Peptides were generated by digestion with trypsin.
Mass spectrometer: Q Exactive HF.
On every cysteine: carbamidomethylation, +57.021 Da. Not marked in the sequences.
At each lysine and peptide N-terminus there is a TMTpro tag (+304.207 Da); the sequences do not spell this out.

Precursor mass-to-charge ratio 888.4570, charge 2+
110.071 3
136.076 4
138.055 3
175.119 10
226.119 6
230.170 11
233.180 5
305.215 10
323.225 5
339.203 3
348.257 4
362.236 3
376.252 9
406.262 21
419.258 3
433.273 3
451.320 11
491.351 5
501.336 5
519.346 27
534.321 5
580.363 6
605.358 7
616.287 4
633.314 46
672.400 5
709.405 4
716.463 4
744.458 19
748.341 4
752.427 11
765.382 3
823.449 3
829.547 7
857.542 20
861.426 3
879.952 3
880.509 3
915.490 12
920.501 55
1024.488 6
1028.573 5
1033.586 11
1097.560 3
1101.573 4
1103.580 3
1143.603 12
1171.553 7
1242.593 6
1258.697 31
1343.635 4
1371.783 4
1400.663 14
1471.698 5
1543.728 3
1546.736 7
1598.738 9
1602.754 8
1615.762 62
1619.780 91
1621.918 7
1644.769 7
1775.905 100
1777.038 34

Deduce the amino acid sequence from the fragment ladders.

The uncharged mass of the precursor at m/z 888.4570 (2+) is 1774.899 Da.

y fragments, read from the C-terminus, starting with one water and one proton (19.018):
y1 175.119: +156.101 = R
y? 633.314: +458.195 = residues left unassigned
y? 748.341: +115.027 = D
y? 861.426: +113.085 = L/I
y? 1024.488: +163.062 = Y
y? 1171.553: +147.065 = F
y? 1242.593: +71.040 = A
y? 1343.635: +101.042 = T
y? 1400.663: +57.028 = G
How far from the last y ion to MH+? 375.24 = A with the terminal +304.21

b series, N-terminal end first, starting from the mass of a proton (1.007):
b1 376.252: +375.245 = A with the terminal +304.21
b2 433.273: +57.021 = G
b3 534.321: +101.048 = T
b4 605.358: +71.037 = A
b5 752.427: +147.069 = F
b6 915.490: +163.063 = Y
b7 1028.573: +113.083 = L/I
b8 1143.603: +115.030 = D

Result: AGTAFYLD[gap 458.195]R, incomplete where a mass is shown. Leu and Ile weigh the same, so both are written L.

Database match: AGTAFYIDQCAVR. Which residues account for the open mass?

Gap 458.195 -> QC[Carbamidomethyl]AV (458.195)
Calculated mass 1774.900 Da; observed 1774.899 Da.

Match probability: 0.99
Labelled peaks:
imm(Y)	136.08
y1	175.12
intact tag	305.22
a1	348.26
b1	376.25
b2	433.27
b3	534.32
b4	605.36
y5-17	616.29
y5	633.31
y6	748.34
b5	752.43
y7	861.43
parent-17(2+)	879.95
b6	915.49
y8	1024.49
b7	1028.57
b8	1143.60
y9	1171.55
y10	1242.59
y11	1343.64
y12	1400.66
parent	1775.91
Probably mixed in: TLPQLPNEEK/2 at m/z 889.02, with y1 451.32, b2 519.35, y2 580.36, y3 709.41, b4 744.46, y4 823.45, b5 857.54, y5 920.50, y6 1033.59, y8 1258.70, y9 1371.78